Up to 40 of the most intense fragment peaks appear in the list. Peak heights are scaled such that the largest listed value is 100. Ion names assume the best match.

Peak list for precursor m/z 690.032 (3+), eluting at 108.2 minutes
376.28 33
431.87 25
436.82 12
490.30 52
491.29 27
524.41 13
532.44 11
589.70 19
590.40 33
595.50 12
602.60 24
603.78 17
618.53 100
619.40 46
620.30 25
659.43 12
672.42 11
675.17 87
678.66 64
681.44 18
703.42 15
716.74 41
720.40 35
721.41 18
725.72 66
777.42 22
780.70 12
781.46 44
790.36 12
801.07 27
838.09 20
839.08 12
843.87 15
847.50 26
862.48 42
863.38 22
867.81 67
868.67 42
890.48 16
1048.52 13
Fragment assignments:
| m/z | ion |
|---|---|
| 376.28 | y_1 +K[TMT6plex] |
| 490.30 | y_2 +N |
| 619.40 | y_3 +E |
| 720.40 | y_4 +T |
| 890.48 | y_6 +GL |
| 862.48 | b_5 |
| 431.87 | b_5++ |
| 524.41 | b_7++ +GQ |
| 589.70 | b_8++ +M |
| 618.53 | b_9++ +G |
| 675.17 | b_10++ +L |
| 725.72 | b_11++ +T |
| 790.36 | b_12++ +E |
| 703.42 | y_4-NH3 |
| 838.09 | b_13-H2O++ |
| 721.41 | y_4 iso1 |
| 863.38 | b_5 iso1 |
Match: [TMT6plex]-EEQFVGQMGLTENK[TMT6plex]
Estimated confidence: highly likely
Modified residues: a TMT 6/10/11-plex tag on the N-terminus and a TMT 6/10/11-plex tag on K14
Monoisotopic mass: 2067.0712 Da
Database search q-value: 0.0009
From protein: PDZ domain-containing protein 8 (PDZD8, Q8NEN9)
Residues: 827-840
Precursor neutral mass: 2067.074 Da
Order not fixed by the main ion series: E1-V5, G6-Q7

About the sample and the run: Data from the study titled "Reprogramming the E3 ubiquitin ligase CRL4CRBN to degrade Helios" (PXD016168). The specimen is from Homo sapiens. The sample: run type: fraction series; strain: Jurkat; material: cells; health: T-cell acute lymphoblastic leukemia cell line; time: 4 hours; tmt channels: vehicle (DMSO) x3, ALV1 1 µM, ALV2 1 µM; fraction: 7. Proteins were digested with trypsin. Note that the data were acquired on Orbitrap Fusion Lumos with CID fragmentation. Fragments were measured at unit resolution, so match them within 0.5 m/z.